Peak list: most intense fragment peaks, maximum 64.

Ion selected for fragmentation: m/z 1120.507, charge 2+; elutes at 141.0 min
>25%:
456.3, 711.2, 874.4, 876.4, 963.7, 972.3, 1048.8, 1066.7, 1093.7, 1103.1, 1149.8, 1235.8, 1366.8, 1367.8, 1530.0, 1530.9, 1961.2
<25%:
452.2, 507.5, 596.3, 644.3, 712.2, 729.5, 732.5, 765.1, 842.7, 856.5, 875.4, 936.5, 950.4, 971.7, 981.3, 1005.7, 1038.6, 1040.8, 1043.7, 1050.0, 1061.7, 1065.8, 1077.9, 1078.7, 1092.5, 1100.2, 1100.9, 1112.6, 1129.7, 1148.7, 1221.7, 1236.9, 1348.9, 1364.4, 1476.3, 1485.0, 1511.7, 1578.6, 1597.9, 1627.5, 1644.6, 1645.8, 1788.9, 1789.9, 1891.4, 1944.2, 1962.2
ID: [+229.1629]-LLGTDFSNASMYDGSTAC[+57.0215]T (99%)
Modifications: a TMT 6/10/11-plex tag on the N-terminus and carbamidomethylation on C18 | Theoretical neutral mass: 2238.9976 Da | Explained intensity: 46% | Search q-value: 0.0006 | Neutral mass: 2238.999 Da | Cleavage: one end was not made by the enzyme | Order taken from the database: L1-L2, G3-D5, N8-A9, G14-S15, T16-A17, C18-T19
Fragment ions: 452.2 y4; 596.3 y6; 711.2 y7; 874.4 y8; 1005.7 y9; 1092.5 y10; 1364.4 y13; 1511.7 y14; 456.3 b2; 729.5 b5; 876.4 b6; 963.7 b7; 1148.7 b9; 1235.8 b10; 1366.8 b11; 1530.0 b12; 1788.9 b15; 1961.2 b17; 856.5 y8-H2O; 1348.9 b11-H2O; 1944.2 b17-NH3; 712.2 y7 iso1; 875.4 y8 iso1; 1236.9 b10 iso1; 1367.8 b11 iso1; 1962.2 b17 iso1

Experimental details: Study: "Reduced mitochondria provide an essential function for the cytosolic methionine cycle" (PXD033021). Sample from Paratrimastix pyriformis. Sample details: material: cells; tmt channels: differential centrifugation subcellular fractions (LOPIT). Proteolytic enzyme: trypsin. Acquisition: CID on Orbitrap Fusion. Fragment tolerance: 0.5 m/z.